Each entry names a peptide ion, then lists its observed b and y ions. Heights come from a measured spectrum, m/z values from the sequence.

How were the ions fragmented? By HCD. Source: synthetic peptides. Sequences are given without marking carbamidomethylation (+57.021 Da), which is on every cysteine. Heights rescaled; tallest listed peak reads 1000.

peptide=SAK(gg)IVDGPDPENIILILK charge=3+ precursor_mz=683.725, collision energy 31
#1 peak_mz:147.113 | rel:110 | assignment:y1
#2 peak_mz:159.076 | rel:140 | assignment:b2
#3 peak_mz:187.144 | rel:260 | assignment:y3++
#4 peak_mz:260.197 | rel:250 | assignment:y2
#5 peak_mz:373.281 | rel:120 | assignment:y3
#6 peak_mz:401.214 | rel:410 | assignment:b3
#7 peak_mz:486.365 | rel:160 | assignment:y4
#8 peak_mz:499.251 | rel:20 | assignment:b9++
#9 peak_mz:514.298 | rel:300 | assignment:b4
#10 peak_mz:526.839 | rel:1000 | assignment:y9++
#11 peak_mz:584.353 | rel:30 | assignment:y10++
#12 peak_mz:599.449 | rel:280 | assignment:y5
#13 peak_mz:613.367 | rel:250 | assignment:b5
#14 peak_mz:632.879 | rel:120 | assignment:y11++
#15 peak_mz:661.390 | rel:120 | assignment:y12++
#16 peak_mz:669.320 | rel:30 | assignment:b12++
#17 peak_mz:712.533 | rel:130 | assignment:y6
#18 peak_mz:718.903 | rel:60 | assignment:y13++
#19 peak_mz:725.862 | rel:50 | assignment:b13++
#20 peak_mz:728.394 | rel:170 | assignment:b6
#21 peak_mz:768.438 | rel:70 | assignment:y14++
#22 peak_mz:782.404 | rel:20 | assignment:b14++
#23 peak_mz:785.415 | rel:180 | assignment:b7
#24 peak_mz:824.980 | rel:20 | assignment:y15++
#25 peak_mz:826.576 | rel:350 | assignment:y7
#26 peak_mz:946.049 | rel:100 | assignment:y16++
#27 peak_mz:955.619 | rel:180 | assignment:y8
#28 peak_mz:997.495 | rel:250 | assignment:b9
#29 peak_mz:1052.671 | rel:600 | assignment:y9
#30 peak_mz:1167.698 | rel:90 | assignment:y10
#31 peak_mz:1223.590 | rel:20 | assignment:b11
#32 peak_mz:1264.751 | rel:30 | assignment:y11
#33 peak_mz:1321.773 | rel:30 | assignment:y12
#34 peak_mz:1337.633 | rel:20 | assignment:b12
#35 peak_mz:1436.800 | rel:20 | assignment:y13

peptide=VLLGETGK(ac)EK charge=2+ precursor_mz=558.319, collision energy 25
#1 peak_mz:147.113 | rel:10 | assignment:y1
#2 peak_mz:213.160 | rel:700 | assignment:b2
#3 peak_mz:276.155 | rel:10 | assignment:y2
#4 peak_mz:326.244 | rel:110 | assignment:b3
#5 peak_mz:383.265 | rel:20 | assignment:b4
#6 peak_mz:446.261 | rel:10 | assignment:y3
#7 peak_mz:452.243 | rel:450 | assignment:y8++
#8 peak_mz:503.282 | rel:70 | assignment:y4
#9 peak_mz:508.785 | rel:110 | assignment:y9++
#10 peak_mz:512.308 | rel:30 | assignment:b5
#11 peak_mz:604.330 | rel:150 | assignment:y5
#12 peak_mz:613.356 | rel:10 | assignment:b6
#13 peak_mz:733.373 | rel:90 | assignment:y6
#14 peak_mz:790.394 | rel:680 | assignment:y7
#15 peak_mz:903.478 | rel:1000 | assignment:y8
#16 peak_mz:1016.562 | rel:50 | assignment:y9

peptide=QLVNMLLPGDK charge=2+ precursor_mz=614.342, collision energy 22
#1 peak_mz:147.113 | rel:80 | assignment:y1
#2 peak_mz:242.150 | rel:240 | assignment:b2
#3 peak_mz:319.161 | rel:30 | assignment:y3
#4 peak_mz:341.218 | rel:90 | assignment:b3
#5 peak_mz:416.214 | rel:1000 | assignment:y4
#6 peak_mz:444.236 | rel:70 | assignment:y8++
#7 peak_mz:493.771 | rel:70 | assignment:y9++
#8 peak_mz:529.298 | rel:290 | assignment:y5
#9 peak_mz:586.302 | rel:160 | assignment:b5
#10 peak_mz:642.382 | rel:280 | assignment:y6
#11 peak_mz:699.386 | rel:50 | assignment:b6
#12 peak_mz:773.423 | rel:120 | assignment:y7
#13 peak_mz:812.470 | rel:80 | assignment:b7
#14 peak_mz:887.466 | rel:330 | assignment:y8
#15 peak_mz:986.534 | rel:390 | assignment:y9

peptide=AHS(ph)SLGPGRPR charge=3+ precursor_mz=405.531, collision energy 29
#1 peak_mz:175.119 | rel:104 | assignment:y1
#2 peak_mz:209.103 | rel:1000 | assignment:b2
#3 peak_mz:272.172 | rel:146 | assignment:y2
#4 peak_mz:291.677 | rel:167 | assignment:y5++
#5 peak_mz:320.188 | rel:458 | assignment:y6++
#6 peak_mz:376.102 | rel:42 | assignment:b3
#7 peak_mz:376.730 | rel:229 | assignment:y7++
#8 peak_mz:420.246 | rel:791 | assignment:y8++
#9 peak_mz:485.294 | rel:42 | assignment:y4
#10 peak_mz:503.745 | rel:208 | assignment:y9++
#11 peak_mz:582.347 | rel:62 | assignment:y5
#12 peak_mz:633.239 | rel:42 | assignment:b6
#13 peak_mz:639.369 | rel:125 | assignment:y6

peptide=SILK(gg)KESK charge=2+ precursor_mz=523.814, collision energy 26
#1 peak_mz:147.113 | rel:170 | assignment:y1
#2 peak_mz:201.123 | rel:510 | assignment:b2
#3 peak_mz:234.145 | rel:360 | assignment:y2
#4 peak_mz:314.207 | rel:60 | assignment:b3
#5 peak_mz:363.187 | rel:70 | assignment:y3
#6 peak_mz:423.756 | rel:870 | assignment:y6++
#7 peak_mz:480.298 | rel:100 | assignment:y7++
#8 peak_mz:491.282 | rel:200 | assignment:y4
#9 peak_mz:556.345 | rel:70 | assignment:b4
#10 peak_mz:733.420 | rel:440 | assignment:y5
#11 peak_mz:813.483 | rel:300 | assignment:b6
#12 peak_mz:846.504 | rel:1000 | assignment:y6
#13 peak_mz:900.515 | rel:120 | assignment:b7

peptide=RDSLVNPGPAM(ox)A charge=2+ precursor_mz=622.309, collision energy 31
#1 peak_mz:237.090 | rel:210 | assignment:y2
#2 peak_mz:272.135 | rel:10 | assignment:b2
#3 peak_mz:308.127 | rel:20 | assignment:y3
#4 peak_mz:343.185 | rel:20 | assignment:b6++
#5 peak_mz:359.167 | rel:10 | assignment:b3
#6 peak_mz:391.711 | rel:20 | assignment:b7++
#7 peak_mz:405.180 | rel:230 | assignment:y4
#8 peak_mz:420.222 | rel:130 | assignment:b8++
#9 peak_mz:462.202 | rel:70 | assignment:y5
#10 peak_mz:468.749 | rel:80 | assignment:b9++
#11 peak_mz:472.251 | rel:60 | assignment:b4
#12 peak_mz:504.267 | rel:40 | assignment:b10++
#13 peak_mz:559.254 | rel:650 | assignment:y6
#14 peak_mz:571.320 | rel:290 | assignment:b5
#15 peak_mz:577.785 | rel:20 | assignment:b11++
#16 peak_mz:673.297 | rel:80 | assignment:y7
#17 peak_mz:685.363 | rel:1000 | assignment:b6
#18 peak_mz:782.416 | rel:30 | assignment:b7
#19 peak_mz:839.437 | rel:540 | assignment:b8
#20 peak_mz:1007.527 | rel:210 | assignment:b10

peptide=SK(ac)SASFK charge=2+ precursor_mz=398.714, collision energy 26
#1 peak_mz:147.113 | rel:130 | assignment:y1
#2 peak_mz:258.145 | rel:300 | assignment:b2
#3 peak_mz:294.181 | rel:100 | assignment:y2
#4 peak_mz:345.177 | rel:70 | assignment:b3
#5 peak_mz:355.198 | rel:130 | assignment:y6++
#6 peak_mz:381.213 | rel:140 | assignment:y3
#7 peak_mz:452.250 | rel:110 | assignment:y4
#8 peak_mz:539.282 | rel:1000 | assignment:y5
#9 peak_mz:709.388 | rel:80 | assignment:y6